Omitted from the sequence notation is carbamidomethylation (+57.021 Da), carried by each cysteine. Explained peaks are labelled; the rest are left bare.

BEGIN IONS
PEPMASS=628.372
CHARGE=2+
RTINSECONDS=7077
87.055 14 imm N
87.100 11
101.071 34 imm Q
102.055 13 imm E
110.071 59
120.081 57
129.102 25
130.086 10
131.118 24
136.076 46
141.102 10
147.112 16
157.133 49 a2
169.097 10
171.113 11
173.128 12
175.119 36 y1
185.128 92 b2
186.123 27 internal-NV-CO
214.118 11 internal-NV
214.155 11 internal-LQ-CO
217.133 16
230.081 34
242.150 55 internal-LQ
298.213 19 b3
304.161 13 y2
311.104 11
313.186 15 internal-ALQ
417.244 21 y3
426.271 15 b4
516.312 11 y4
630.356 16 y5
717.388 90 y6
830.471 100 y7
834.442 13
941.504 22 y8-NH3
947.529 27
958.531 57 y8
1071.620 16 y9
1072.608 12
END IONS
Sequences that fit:
  LALQLSNVLER (confident, 99%)
Modified residues: none
Intensity explained: 65%
Bond coverage: 9 of 10
Protein: Neuraminyllactose-binding hemagglutinin (F7218_05985, A0A7K1P149)
Measured neutral mass: 1254.729 Da

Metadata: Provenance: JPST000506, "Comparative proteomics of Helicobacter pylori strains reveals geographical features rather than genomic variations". Sample details: organism: Helicobacter pylori. Proteolysis: trypsin.